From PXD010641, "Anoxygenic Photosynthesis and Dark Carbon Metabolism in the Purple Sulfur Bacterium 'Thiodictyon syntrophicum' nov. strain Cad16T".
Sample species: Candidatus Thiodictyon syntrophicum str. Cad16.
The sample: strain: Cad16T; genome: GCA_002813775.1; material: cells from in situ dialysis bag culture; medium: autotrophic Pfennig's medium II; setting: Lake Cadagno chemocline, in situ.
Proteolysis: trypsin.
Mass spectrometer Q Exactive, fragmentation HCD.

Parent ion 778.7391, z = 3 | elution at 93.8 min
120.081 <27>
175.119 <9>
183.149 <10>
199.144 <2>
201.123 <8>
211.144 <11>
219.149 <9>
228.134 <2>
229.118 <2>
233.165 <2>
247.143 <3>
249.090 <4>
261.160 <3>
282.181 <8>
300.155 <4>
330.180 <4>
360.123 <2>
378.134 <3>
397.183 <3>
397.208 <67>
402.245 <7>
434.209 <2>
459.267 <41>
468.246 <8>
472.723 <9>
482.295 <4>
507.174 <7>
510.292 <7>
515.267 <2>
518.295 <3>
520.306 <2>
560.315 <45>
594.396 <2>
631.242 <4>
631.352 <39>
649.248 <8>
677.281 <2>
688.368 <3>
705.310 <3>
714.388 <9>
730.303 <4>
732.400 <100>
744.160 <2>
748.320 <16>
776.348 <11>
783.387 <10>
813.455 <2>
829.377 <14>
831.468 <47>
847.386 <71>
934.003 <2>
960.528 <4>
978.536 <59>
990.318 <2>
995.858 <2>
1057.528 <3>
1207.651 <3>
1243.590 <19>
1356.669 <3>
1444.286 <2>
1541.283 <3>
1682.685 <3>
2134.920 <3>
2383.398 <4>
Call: VVTM[Oxidation]EEAAPLADIFVTATGNLR
Confidence: high
Modified residues: oxidation on M4; Precursor error: +0.8 ppm; Backbone bonds with an ion: 14 of 21; Source protein: Adenosylhomocysteinase (ahcY, A0A2K8U432); Organism: Candidatus Thiodictyon
Identified fragments: {"120.081": "imm. F", "175.119": "y1", "183.149": "int(PL-CO)", "199.144": "b2", "201.123": "int(VT)", "211.144": "int(PL)", "219.149": "int(FV-CO)", "228.134": "int(NL)", "229.118": "int(DI)", "233.165": "int(IF-CO)", "247.143": "int(FV)", "249.090": "int(TM[Oxidation])", "261.160": "int(IF)", "282.181": "b3-H2O", "300.155": "int(LAD)", "360.123": "int(TM[Oxidation]E-H2O)", "378.134": "int(TM[Oxidation]E)", "397.208": "int(PLAD)", "402.245": "y3", "459.267": "y4", "507.174": "int(TM[Oxidation]EE)", "510.292": "int(PLADI)", "560.315": "y5", "631.352": "y6", "705.310": "b6", "714.388": "y7-H2O", "732.400": "y7", "776.348": "b7", "783.387": "b8-CH4SO", "813.455": "y8-H2O", "829.377": "b8-H2O", "831.468": "y8", "847.386": "b8", "960.528": "y9-H2O", "978.536": "y9", "1057.528": "b10", "1243.590": "b12", "1356.669": "b13"}